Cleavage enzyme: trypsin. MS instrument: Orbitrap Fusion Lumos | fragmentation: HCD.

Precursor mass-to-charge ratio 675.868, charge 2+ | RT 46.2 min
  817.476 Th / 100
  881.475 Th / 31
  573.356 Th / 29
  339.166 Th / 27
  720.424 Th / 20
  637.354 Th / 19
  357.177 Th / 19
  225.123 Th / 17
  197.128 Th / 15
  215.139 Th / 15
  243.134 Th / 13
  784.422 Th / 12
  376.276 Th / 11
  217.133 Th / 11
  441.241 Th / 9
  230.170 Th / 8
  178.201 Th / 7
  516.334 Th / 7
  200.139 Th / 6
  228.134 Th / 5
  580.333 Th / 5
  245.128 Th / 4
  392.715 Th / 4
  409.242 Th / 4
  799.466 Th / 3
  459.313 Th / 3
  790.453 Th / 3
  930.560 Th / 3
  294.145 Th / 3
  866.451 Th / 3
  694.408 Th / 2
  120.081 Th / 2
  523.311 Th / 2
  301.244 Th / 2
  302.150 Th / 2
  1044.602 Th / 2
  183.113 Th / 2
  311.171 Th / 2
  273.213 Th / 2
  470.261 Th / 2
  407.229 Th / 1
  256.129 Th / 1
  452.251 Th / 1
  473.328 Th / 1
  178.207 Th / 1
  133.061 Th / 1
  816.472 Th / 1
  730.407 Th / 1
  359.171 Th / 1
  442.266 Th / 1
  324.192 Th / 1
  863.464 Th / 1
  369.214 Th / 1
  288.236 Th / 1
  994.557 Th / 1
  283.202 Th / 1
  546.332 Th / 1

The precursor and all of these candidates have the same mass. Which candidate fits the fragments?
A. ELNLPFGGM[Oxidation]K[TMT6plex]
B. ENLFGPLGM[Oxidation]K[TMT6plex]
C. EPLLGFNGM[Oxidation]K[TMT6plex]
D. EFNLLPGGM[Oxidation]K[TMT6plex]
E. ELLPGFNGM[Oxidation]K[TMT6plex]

A: ELNLPFGGM[Oxidation]K[TMT6plex]. b and y ion matches: 12 for A, 5 for B, 3 for C, 4 for D and 4 for E.

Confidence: 99%
Ions assigned: 376.276 y(1), 523.311 y(2), 580.333 y(3), 637.354 y(4), 784.422 y(5), 392.715 y(5)++, 881.475 y(6), 441.241 y(6)++, 994.557 y(7), 243.134 b(2), 357.177 b(3), 470.261 b(4), 459.313 y(2)-CH4SO, 516.334 y(3)-CH4SO, 573.356 y(4)-CH4SO, 720.424 y(5)-CH4SO, 817.476 y(6)-CH4SO, 409.242 y(6)-CH4SO++, 930.560 y(7)-CH4SO, 1044.602 y(8)-CH4SO, 225.123 b(2)-H2O, 339.166 b(3)-H2O, 452.251 b(4)-H2O, 215.139 a(2), 442.266 a(4), 200.139 int LN-CO, 217.133 int PF-CO, 228.134 int LN, 245.128 int PF, 302.150 int PFG, 359.171 int PFGG, 120.081 immonium F, 230.170 cleaved tag